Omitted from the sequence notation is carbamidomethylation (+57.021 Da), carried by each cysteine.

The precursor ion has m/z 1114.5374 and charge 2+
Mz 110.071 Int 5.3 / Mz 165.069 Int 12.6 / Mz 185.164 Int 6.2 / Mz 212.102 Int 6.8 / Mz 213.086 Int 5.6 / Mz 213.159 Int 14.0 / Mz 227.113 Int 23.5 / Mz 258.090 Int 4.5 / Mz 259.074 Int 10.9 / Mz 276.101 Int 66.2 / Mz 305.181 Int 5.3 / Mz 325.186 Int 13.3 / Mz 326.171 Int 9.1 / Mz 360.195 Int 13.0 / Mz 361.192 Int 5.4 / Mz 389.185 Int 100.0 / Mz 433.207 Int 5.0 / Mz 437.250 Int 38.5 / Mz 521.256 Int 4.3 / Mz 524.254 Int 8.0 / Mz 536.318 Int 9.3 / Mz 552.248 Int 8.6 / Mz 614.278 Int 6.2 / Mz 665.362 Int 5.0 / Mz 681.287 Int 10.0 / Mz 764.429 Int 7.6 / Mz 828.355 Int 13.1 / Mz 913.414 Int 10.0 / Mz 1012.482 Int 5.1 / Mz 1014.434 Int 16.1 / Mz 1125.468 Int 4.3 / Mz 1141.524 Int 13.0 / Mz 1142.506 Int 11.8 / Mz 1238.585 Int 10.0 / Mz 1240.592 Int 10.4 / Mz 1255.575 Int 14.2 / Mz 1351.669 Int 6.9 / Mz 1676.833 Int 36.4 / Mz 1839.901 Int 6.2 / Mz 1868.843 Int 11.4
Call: M[+15.9949]QLYPDILTEEDVEVPIHA (99%)
Modified residues: oxidation on M1; Chemical formula: C99H154N22O34S; Calculated monoisotopic mass: 2227.0719 Da; Mass error: -5.2 ppm; Intensity explained: 68%; Bonds covered: 10 of 18; Termini: one end was not made by the enzyme
Explained peaks: y2 at 227.113; y4 at 437.250; y5 at 536.318; y6 at 665.362; y7 at 764.429; y11 at 1238.585; y12 at 1351.669; y15 at 1676.833; y16 at 1839.901; b2 at 276.101; b3 at 389.185; b4 at 552.248; b2-CH4SO at 212.102; b2-H2O at 258.090; b2-NH3 at 259.074; b3-CH4SO at 325.186; a3 at 361.192; a4 at 524.254; int. PD at 213.086; int. PDI at 326.171; imm H at 110.071

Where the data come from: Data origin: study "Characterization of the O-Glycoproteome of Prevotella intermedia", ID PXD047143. Organism(s): Prevotella intermedia ATCC 25611 = DSM 20706. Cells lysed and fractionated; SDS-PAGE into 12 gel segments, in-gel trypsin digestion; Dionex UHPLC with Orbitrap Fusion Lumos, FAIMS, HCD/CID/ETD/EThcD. The sample: strain: ATCC 25611. Enzymatic digestion was performed using trypsin. Spectra from Orbitrap Fusion Lumos.